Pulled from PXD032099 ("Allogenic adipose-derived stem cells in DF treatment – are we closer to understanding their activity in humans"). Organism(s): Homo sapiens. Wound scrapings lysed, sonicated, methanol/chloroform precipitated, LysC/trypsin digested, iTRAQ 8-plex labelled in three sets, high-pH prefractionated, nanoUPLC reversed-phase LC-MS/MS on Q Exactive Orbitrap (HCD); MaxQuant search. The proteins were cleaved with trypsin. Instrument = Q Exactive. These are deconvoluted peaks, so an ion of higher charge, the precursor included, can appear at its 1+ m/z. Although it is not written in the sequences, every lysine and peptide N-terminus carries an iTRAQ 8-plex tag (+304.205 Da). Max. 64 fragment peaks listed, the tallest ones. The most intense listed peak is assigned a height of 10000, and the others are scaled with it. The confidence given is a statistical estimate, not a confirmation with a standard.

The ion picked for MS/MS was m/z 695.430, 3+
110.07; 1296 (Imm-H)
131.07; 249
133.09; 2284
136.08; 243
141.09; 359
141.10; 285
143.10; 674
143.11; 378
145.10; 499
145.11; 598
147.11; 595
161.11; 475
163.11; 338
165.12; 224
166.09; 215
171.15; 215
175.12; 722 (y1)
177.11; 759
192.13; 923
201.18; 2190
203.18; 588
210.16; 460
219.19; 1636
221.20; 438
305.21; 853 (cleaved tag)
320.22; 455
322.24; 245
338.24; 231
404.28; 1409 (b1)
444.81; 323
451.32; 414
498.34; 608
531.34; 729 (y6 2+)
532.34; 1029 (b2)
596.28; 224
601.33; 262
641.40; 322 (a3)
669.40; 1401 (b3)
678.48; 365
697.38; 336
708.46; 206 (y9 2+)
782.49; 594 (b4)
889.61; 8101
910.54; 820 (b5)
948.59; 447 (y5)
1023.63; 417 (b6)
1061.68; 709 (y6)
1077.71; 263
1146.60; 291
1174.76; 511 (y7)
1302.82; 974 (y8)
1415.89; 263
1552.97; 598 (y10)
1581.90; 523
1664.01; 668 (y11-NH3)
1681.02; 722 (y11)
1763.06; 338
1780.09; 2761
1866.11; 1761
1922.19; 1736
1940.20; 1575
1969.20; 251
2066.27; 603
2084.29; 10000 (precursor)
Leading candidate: VQHIQLLQKNVR - 99%
Mods: only the fixed ones
Calculated monoisotopic mass: 2083.2840 Da
Intensity explained: 40%
Cleavages seen: 8 of 11
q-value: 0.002
Protein match: Fibrinogen alpha chain (FGA, P02671)
Residues the ladder does not order: Q8-V11